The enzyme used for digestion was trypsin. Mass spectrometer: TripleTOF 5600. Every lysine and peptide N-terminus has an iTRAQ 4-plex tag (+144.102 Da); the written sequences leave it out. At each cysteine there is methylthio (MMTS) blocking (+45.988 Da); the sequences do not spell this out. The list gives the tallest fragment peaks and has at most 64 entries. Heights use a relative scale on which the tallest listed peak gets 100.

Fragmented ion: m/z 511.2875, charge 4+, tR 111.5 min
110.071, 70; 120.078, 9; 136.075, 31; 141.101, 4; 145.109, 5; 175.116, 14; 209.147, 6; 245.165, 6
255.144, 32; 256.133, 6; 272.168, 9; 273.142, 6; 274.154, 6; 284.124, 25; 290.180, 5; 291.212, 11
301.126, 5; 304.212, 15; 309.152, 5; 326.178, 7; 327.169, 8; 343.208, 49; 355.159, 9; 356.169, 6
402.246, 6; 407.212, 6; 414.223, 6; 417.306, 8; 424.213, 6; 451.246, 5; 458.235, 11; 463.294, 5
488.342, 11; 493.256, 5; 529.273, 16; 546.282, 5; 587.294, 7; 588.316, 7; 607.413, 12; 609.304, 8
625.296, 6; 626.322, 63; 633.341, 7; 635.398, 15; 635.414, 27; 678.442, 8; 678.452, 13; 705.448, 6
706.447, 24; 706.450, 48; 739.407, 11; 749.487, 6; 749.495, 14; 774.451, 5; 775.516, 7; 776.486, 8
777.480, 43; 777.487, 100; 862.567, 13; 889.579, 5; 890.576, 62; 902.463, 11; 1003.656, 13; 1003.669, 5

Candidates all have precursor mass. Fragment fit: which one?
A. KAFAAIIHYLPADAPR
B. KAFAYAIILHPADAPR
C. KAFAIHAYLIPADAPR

A
Matched b and y ions: 15 for A, 10 for B and 11 for C.

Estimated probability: 90%
Peak annotations: 110.07 [imm. H], 120.08 [imm. F], 136.08 [imm. Y], 145.11 [cleaved tag], 175.12 [y1], 255.14 [y2-NH3], 256.13 [y5-H2O++], 272.17 [y2], 284.12 [internal PAD], 301.13 [internal HY], 326.18 [y3-NH3], 343.21 [y3], 355.16 [internal PADA], 417.31 [b1], 458.24 [y4], 488.34 [b2], 529.27 [y5], 607.41 [a3], 609.30 [y6-NH3], 626.32 [y6], 635.41 [b3], 678.45 [a4], 706.45 [b4], 739.41 [y7], 749.49 [a5], 777.49 [b5], 890.58 [b6], 902.46 [y8], 1003.66 [b7]